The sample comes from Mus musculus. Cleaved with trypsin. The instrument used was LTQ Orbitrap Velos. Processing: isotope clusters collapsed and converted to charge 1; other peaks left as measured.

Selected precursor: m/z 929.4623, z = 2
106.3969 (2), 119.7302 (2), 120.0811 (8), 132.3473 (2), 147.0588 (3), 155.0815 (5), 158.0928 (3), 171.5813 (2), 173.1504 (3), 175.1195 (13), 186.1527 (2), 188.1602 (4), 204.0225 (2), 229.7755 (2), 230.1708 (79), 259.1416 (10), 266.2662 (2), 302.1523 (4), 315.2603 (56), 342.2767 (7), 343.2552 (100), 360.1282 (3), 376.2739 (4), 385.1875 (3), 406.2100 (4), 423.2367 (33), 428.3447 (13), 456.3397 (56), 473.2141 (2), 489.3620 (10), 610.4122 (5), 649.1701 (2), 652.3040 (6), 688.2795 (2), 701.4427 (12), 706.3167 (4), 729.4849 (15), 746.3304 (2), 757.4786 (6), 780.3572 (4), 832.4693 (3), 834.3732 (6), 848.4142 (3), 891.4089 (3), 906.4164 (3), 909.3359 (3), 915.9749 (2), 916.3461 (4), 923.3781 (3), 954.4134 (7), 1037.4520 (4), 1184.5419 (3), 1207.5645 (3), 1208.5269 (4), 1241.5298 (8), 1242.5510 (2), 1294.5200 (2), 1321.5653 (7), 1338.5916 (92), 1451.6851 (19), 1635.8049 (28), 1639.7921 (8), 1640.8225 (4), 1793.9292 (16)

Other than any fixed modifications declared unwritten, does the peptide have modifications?
Yes. Present: a TMT 6/10/11-plex tag on the N-terminus, oxidation on M6 and propionamide on C7.

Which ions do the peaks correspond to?
120.08,Imm-F
155.08,internal PG
158.09,y1-NH3
175.12,y1
230.17,whole tag
259.14,y2-NH3
302.15,internal PGF
315.26,a1
343.26,b1
406.21,y3-NH3
423.24,y3
428.34,a2
456.34,b2
610.41,b4
652.30,y6
729.48,a5
757.48,b5
954.41,y8
1037.45,y9-CH4SO
1338.59,y12-CH4SO
1451.69,y13-CH4SO

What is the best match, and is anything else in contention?
(tmt)-IIPGFM(ox)C(pam)QGGDFTR
Confidence in the match: 99%

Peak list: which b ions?
b1, b2, b4 and b5.

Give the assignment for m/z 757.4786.
That peak, m/z 757.4786, is b5: the first 5 residues (IIPGF), charge 1+.

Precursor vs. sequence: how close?
Expected m/z 929.4631; deviation -0.8 ppm.

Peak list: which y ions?
y1, y3, y6 and y8.